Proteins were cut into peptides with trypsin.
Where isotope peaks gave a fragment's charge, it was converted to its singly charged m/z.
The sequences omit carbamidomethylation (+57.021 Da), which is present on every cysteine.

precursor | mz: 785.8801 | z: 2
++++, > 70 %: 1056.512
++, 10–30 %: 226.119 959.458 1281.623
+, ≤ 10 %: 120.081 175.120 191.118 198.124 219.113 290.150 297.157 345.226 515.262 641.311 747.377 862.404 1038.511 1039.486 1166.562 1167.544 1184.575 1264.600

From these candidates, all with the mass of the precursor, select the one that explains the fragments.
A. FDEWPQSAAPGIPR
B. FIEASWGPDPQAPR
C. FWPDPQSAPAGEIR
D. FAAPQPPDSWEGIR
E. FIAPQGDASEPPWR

Result: D, FAAPQPPDSWEGIR. The b and y ions that match come to 1 for A, 1 for B, 1 for C, 12 for D and 1 for E.

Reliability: 0.90
Peak assignments: F immonium at 120.08, y_1+ at 175.12, a_2+ at 191.12, int PQ-CO at 198.12, b_2+ at 219.11, int PQ at 226.12, b_3+ at 290.15, int APQ at 297.16, y_3+ at 345.23, b_5+ at 515.26, y_11++ at 641.31, y_6+ at 747.38, y_7+ at 862.40, y_8+ at 959.46, y_9-NH3+ at 1039.49, y_9+ at 1056.51, y_10-H2O+ at 1166.56, y_10-NH3+ at 1167.54, y_10+ at 1184.58, y_11-NH3+ at 1264.60, y_11+ at 1281.62